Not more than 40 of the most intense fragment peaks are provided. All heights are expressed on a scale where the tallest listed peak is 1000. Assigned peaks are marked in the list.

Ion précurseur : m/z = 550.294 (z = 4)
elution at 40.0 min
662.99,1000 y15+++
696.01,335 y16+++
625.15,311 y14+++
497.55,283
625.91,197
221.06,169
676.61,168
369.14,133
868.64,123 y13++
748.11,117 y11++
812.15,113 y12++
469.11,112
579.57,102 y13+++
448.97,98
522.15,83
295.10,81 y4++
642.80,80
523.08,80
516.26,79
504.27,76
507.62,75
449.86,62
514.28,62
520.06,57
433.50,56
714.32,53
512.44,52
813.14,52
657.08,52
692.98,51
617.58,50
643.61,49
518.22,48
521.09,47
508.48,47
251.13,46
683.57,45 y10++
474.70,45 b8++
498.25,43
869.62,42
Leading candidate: IVLHLKEDQQEYLEERR
Assignment confidence: very high
PTMs: none; Theoretical neutral mass: 2197.1491 Da; Bond coverage: 9 of 16; Measured neutral mass: 2197.147 Da

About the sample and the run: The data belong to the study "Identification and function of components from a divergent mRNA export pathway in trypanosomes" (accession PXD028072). Biological source: Trypanosoma cruzi Dm28c. Peptides were produced with trypsin as the protease. The peptides were measured on LTQ Orbitrap XL ETD. Fragments were measured at unit resolution, so match them within 0.5 m/z.